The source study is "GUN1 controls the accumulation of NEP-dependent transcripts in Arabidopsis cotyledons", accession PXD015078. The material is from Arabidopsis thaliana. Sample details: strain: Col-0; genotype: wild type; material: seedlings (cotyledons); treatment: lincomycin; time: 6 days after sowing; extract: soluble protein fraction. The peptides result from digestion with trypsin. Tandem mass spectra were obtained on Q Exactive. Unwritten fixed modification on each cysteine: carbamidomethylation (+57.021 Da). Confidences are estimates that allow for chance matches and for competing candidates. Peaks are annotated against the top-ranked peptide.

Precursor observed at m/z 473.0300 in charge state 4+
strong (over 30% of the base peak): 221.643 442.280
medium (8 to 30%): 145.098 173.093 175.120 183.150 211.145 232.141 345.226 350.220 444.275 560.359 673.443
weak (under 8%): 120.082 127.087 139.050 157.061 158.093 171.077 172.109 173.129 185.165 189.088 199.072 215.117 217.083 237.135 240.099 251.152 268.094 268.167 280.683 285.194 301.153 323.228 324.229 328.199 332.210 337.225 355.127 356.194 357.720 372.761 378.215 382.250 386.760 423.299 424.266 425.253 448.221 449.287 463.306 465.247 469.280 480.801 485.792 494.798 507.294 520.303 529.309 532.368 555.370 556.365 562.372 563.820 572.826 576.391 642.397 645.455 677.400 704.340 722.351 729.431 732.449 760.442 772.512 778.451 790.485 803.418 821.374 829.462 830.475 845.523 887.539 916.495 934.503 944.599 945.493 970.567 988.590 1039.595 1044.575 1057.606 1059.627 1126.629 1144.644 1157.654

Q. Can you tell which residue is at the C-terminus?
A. R, arginine.

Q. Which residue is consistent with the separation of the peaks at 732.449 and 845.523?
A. The gap equals 113.074 and corresponds to leucine or isoleucine (L/I), which has a residue mass of 113.084.

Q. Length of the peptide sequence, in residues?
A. It contains 18 residues.

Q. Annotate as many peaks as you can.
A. y(1) +R (175.12); y(2) +G (232.14); y(3) +L (345.23); y(4) +P (442.28); y(4)(2+) (221.64); y(5) +L (555.37); y(6) +S (642.40); y(7) +S (729.43); y(8) +T (830.48); y(9) +D (945.49); y(10) +V (1044.58); y(11) +L (1157.65); b(2) +AT (173.09); b(7) (732.45); b(8) +L (845.52); b(9) +V (944.60); b(10) +D (1059.63); y(1)-NH3 (158.09); y(2)-NH3 (215.12); y(3)-NH3 (328.20); y(4)-H2O (424.27); y(4)-NH3 (425.25); b(7)-H2O(2+) (357.72); a(2) (145.10); int. TS-H2O (171.08); int. PL-CO (183.15); int. TS (189.09); int. DT-H2O (199.07); int. PL (211.15); int. DT (217.08); int. VH (237.14); int. HL (251.15); int. PLG (268.17); int. PLI (324.23); int. IVH (350.22); int. PLIV (423.30); int. VHLV (449.29); int. LIVH (463.31); int. HLVD (465.25); int. PLIVH (560.36); int. PLIVHL (673.44)

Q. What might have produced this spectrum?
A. ATPLIVHLVDTSSLPLGR
Confidence in the match: 99%

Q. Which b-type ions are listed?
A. b2, b7, b8, b9 and b10.

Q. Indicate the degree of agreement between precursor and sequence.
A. From the calculated m/z, 473.0268, an error of +6.7 ppm follows.

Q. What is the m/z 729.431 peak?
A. m/z 729.431 is due to y(7), that is, the last 7 residues (SSLPLGR), charge 1+.

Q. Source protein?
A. Thiocyanate methyltransferase 1 (HOL1, Q0WP12), residues 52 to 69; number of other genes with the same peptide: 1.